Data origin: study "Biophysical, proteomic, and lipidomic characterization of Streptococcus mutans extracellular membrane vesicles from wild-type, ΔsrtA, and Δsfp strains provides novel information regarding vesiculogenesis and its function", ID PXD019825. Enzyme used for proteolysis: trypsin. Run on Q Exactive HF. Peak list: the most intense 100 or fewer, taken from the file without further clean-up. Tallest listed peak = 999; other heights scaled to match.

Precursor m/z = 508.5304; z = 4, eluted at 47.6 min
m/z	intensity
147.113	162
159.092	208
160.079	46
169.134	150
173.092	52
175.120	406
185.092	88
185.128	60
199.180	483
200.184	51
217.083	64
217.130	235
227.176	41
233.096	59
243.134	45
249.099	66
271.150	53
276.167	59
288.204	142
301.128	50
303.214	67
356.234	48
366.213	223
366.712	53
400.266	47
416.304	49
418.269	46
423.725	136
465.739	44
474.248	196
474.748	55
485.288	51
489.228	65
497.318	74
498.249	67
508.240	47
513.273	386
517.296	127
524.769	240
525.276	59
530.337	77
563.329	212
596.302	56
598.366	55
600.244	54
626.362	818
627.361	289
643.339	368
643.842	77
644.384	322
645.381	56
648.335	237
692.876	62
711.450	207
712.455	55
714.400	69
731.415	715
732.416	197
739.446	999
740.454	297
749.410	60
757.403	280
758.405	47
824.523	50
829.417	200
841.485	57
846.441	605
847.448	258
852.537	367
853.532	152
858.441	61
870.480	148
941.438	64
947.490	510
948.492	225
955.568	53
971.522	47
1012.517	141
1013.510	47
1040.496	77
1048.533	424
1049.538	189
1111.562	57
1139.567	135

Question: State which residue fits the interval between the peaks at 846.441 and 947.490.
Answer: Between the peaks lies a gap of 101.049, matching threonine (T), for which the residue mass is 101.048.

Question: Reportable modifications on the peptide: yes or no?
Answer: No, none.

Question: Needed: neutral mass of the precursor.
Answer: From (m/z − 1.00728) × 4 we get 2030.092 Da.

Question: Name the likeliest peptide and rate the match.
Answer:
1. IINRLELMTTDSNNLKR [confident, 98%]

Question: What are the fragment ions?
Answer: 175.120 y(1)+, 199.180 a(2)+, 200.184 a(2)+ 13C, 217.083 internal TD, 227.176 b(2)+, 233.096 internal MT, 243.134 internal LE, 271.150 internal NR, 303.214 y(2)+, 366.213 y(6)++, 366.712 y(6)++ 13C, 423.725 y(7)++, 465.739 y(8)-NH3++, 474.248 y(8)++, 474.748 y(8)++ 13C, 497.318 b(4)+, 524.769 y(9)++, 530.337 y(4)+, 644.384 y(5)+, 711.450 a(6)+, 712.455 a(6)+ 13C, 731.415 y(6)+, 732.416 y(6)+ 13C, 739.446 b(6)+, 740.454 b(6)+ 13C, 829.417 y(7)-NH3+, 846.441 y(7)+, 847.448 y(7)+ 13C, 852.537 b(7)+, 947.490 y(8)+, 948.492 y(8)+ 13C, 1048.533 y(9)+, 1049.538 y(9)+ 13C

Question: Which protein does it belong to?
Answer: DUF1797 family protein (SMU_564, Q8DVC8), residues 8 to 24.

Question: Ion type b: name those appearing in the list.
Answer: b2, b4, b6 and b7.